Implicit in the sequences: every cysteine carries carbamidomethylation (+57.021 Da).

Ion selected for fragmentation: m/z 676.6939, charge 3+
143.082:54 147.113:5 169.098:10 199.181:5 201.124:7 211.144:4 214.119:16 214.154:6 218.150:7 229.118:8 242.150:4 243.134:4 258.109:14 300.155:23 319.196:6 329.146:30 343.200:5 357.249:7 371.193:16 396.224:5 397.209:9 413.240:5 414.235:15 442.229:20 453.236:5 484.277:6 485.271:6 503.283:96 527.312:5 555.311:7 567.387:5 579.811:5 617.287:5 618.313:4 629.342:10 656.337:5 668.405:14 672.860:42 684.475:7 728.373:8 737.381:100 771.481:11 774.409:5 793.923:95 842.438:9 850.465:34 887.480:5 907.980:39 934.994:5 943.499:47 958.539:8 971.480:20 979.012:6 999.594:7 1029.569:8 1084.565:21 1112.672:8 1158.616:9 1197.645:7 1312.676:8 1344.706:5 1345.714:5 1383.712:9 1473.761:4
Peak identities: 147.113: y1, 218.150: y2, 319.196: y3, 503.283: y5, 618.313: y6, 774.409: y7, 958.539: y9, 1029.569: y10, 1158.616: y11, 579.811: y11++, 629.342: y12++, 1344.706: y13, 672.860: y13++, 1473.761: y14, 737.381: y14++, 793.923: y15++, 850.465: y16++, 907.980: y17++, 943.499: y18++, 979.012: y19++, 143.082: b2, 214.119: b3, 329.146: b4, 442.229: b5, 555.311: b6, 201.124: y2-NH3, 485.271: y5-H2O, 728.373: y14-H2O++, 414.235: a5, 229.118: int DL, 243.134: int LE, 258.109: int AAD, 300.155: int ADL, 371.193: int AADL, 413.240: int ADLL, 1345.714: y13 13C
Top hit: AAADLLESVEAALRDPSTAK - firm
Mods: none | Error: +3.1 ppm | Intensity explained: 78% | Bond coverage: 17 of 19 | Observed mass: 2027.060 Da

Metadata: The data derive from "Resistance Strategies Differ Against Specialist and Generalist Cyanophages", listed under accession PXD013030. Sample details: organism: Synechococcus; treatment: cyanophage infection. Proteolysis: trypsin. Mass spectrometer: Q Exactive. Fragmentation method: HCD.